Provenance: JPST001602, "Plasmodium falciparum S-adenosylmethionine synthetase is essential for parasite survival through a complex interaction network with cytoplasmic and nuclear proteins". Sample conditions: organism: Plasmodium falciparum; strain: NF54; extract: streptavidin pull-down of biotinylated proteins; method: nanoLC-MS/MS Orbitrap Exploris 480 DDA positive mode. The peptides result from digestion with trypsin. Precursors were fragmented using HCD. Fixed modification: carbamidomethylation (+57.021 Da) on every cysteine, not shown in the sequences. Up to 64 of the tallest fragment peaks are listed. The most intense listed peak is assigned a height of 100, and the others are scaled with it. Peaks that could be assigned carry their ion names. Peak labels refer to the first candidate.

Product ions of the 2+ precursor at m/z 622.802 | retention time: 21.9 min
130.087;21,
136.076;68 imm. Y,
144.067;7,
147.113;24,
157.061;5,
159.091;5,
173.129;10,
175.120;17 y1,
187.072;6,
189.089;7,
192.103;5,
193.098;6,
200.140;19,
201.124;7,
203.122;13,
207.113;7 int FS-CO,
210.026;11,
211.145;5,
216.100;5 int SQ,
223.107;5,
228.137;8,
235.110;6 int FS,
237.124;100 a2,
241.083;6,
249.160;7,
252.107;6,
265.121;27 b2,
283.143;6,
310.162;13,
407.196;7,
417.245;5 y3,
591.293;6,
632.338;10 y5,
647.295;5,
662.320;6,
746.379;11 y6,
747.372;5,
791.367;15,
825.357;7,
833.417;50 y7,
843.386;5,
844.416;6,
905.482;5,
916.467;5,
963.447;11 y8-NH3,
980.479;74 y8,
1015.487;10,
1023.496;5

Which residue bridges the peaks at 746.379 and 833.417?
The two peaks differ by 87.038; this matches serine (S), residue mass 87.032.

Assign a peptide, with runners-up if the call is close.
TYFSNSQLER
Reliability: firm, 99%

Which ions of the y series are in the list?
y1, y3, y5, y6, y7 and y8.

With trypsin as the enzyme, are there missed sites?
The peptide contains none.

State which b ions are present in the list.
b2.